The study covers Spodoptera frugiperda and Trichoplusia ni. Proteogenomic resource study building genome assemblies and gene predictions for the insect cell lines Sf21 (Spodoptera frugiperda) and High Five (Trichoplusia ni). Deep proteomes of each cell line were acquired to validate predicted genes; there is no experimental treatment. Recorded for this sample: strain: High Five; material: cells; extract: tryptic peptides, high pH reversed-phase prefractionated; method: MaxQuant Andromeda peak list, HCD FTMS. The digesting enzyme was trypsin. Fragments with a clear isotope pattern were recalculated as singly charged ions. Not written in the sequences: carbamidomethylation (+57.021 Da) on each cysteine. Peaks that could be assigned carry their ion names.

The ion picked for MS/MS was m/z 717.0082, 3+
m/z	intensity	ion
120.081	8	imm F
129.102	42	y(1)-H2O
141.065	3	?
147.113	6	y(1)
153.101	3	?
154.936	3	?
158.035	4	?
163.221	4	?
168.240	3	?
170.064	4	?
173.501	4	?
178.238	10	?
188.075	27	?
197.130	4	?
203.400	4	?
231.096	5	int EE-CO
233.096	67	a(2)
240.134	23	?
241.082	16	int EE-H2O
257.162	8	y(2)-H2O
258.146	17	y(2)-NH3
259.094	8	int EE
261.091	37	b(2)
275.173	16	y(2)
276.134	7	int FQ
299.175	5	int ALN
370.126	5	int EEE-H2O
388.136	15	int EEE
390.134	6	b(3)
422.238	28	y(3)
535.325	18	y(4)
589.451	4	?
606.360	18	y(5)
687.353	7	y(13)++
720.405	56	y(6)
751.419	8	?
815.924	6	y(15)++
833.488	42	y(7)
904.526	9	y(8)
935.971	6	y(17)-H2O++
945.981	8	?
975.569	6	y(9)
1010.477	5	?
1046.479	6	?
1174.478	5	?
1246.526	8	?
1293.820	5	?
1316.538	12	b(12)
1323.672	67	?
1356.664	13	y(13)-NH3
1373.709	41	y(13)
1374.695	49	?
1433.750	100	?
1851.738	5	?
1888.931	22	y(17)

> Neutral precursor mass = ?
Applying (m/z − 1.00728) × 3 yields 2148.003 Da.

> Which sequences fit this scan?
MEEEEKPEGDAALNALFQK
P(correct): 99%